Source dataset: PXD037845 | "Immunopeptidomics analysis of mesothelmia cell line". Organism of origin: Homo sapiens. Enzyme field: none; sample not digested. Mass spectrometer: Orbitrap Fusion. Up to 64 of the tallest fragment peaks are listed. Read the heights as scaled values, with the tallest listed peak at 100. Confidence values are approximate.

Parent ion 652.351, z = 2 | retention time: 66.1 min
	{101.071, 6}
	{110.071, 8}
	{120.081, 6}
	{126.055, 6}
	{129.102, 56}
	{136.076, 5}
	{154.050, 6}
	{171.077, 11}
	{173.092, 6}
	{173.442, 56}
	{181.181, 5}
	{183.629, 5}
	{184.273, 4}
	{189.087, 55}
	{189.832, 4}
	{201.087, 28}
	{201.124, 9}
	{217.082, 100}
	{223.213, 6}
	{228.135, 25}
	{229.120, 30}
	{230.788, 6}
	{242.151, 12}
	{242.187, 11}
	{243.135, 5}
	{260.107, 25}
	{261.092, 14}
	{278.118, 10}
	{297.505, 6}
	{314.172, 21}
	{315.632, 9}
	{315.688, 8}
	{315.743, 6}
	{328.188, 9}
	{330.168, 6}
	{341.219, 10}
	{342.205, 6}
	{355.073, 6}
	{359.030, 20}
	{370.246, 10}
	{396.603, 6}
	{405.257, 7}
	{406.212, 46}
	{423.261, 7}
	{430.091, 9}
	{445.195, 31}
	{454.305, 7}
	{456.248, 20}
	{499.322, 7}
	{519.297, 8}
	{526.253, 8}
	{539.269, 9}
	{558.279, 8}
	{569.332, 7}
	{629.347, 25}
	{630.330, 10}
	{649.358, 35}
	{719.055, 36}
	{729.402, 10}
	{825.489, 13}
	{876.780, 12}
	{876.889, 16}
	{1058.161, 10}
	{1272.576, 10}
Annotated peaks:
y2 +QM 278.12
y3 +K 406.21
y4 +I 519.30
b2 +SE 217.08
b3 +I 330.17
b4 +D 445.20
b5 +L 558.28
y2-18 260.11
y2-17 261.09
y5-17 630.33
y6-17 729.40
a2 189.09
internal DLV 328.19
internal LVQ 341.22
internal IDL 342.21
internal QIK 370.25
internal LVQI 454.31
internal DLVQ 456.25
imm Q 101.07
First choice: SEIDLVQIKQM (confidence 0.99)
PTMs: none
Calculated monoisotopic mass: 1302.6853 Da
Explained intensity: 39%
Taxon: Homo sapiens
Observed mass: 1302.687 Da